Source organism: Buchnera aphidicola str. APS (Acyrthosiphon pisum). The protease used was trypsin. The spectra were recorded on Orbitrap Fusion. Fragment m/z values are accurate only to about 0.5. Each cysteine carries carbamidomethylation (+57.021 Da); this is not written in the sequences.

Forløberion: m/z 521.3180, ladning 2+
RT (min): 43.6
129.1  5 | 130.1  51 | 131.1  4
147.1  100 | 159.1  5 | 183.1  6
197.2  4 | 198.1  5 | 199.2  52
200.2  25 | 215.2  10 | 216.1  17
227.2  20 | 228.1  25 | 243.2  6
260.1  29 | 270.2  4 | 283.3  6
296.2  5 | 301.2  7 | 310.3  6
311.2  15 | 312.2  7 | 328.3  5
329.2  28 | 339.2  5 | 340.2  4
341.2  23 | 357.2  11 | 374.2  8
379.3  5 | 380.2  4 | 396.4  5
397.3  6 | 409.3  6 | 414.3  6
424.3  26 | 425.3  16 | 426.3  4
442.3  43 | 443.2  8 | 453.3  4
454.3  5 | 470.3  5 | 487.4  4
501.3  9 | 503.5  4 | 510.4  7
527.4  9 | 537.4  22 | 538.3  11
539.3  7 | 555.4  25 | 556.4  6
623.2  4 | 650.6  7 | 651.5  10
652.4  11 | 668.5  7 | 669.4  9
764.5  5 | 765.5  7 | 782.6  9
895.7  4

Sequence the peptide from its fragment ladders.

Precursor neutral mass is 1040.621 Da (m/z 521.3180, charge state 2+).

The y ladder begins at 19.018 (water plus a proton) and is read from the C-terminus:
y1 147.1: +128.1 = K/Q
y2 260.1: +113.0 = L/I
y3 374.2: +114.1 = N
y4 487.4: +113.2 = L/I
The gap from the last y ion to the whole peptide (MH+) is 554.2, which corresponds to residues left unassigned

b ladder, read from the N-terminal end, beginning with a proton (1.007):
b2 227.2: +226.2 = tentatively E + P, or L/I + L/I, order unknown
b3 341.2: +114.0 = N
b4 442.3: +101.1 = T
b5 555.4: +113.1 = L/I
b6 668.5: +113.1 = L/I
b7 782.6: +114.1 = N
Final b -> MH+ less water: 241.0 = tentatively K/Q + L/I, order unknown

Putting the steps together: [226.2]NTLLNL(K/Q). This is not a full sequence. L is written for L/I.

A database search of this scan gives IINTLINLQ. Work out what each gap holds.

226.2 Da is II, whose residues add up to 226.168.
The peptide's calculated mass is 1040.623 Da.

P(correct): 0.99
What each peak is:
129.1: y1-H2O
130.1: y1-NH3
147.1: y1
199.2: a2
227.2: b2
243.2: y2-NH3
260.1: y2
341.2: b3
357.2: y3-NH3
374.2: y3
414.3: a4
424.3: b4-H2O
442.3: b4
443.2: b4 isotope
470.3: y4-NH3
487.4: y4
527.4: a5
537.4: b5-H2O
555.4: b5
556.4: b5 isotope
651.5: b6-NH3
668.5: b6
764.5: b7-H2O
765.5: b7-NH3
782.6: b7